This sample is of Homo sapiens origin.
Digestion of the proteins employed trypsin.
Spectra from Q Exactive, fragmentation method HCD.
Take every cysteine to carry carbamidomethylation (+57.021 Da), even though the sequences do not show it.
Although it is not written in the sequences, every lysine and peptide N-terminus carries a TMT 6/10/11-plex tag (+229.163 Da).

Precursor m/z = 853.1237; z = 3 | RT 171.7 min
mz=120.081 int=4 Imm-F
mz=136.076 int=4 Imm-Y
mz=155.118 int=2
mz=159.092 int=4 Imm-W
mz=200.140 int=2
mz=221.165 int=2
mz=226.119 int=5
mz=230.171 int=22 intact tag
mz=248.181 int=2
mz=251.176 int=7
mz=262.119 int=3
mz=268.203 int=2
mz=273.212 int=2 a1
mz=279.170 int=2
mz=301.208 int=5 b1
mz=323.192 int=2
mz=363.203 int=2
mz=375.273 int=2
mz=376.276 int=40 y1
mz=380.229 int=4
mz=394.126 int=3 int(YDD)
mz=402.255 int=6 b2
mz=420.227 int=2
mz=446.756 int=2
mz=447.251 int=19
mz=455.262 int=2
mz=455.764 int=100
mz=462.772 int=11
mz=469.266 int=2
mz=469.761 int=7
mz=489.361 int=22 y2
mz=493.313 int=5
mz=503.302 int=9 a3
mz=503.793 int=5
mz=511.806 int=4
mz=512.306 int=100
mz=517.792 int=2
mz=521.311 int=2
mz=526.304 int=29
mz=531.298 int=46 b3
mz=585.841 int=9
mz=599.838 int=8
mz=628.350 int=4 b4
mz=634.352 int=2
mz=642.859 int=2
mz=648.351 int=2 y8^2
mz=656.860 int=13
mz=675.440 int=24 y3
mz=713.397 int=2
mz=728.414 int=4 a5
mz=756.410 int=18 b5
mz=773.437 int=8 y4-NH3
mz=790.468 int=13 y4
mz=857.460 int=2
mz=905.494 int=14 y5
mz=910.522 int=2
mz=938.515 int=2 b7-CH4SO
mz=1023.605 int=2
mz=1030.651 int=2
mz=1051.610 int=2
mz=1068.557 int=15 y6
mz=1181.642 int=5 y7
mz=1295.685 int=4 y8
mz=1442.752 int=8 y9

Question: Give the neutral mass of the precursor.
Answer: In daltons, 2556.349, from (m/z − 1.00728) × 3.

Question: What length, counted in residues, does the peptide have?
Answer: A total of 17 residues.

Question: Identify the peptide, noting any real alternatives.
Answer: {"ATEPQM(+15.99)VLFNLYDDWLK": 0.90}

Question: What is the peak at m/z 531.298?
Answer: m/z 531.298 = b3; the first 3 residues (ATE), charge 1+.

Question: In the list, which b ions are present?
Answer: b1, b2, b3, b4 and b5.

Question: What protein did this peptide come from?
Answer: Pre-mRNA-processing-splicing factor 8 (PRPF8, Q6P2Q9), residues 1909 to 1925.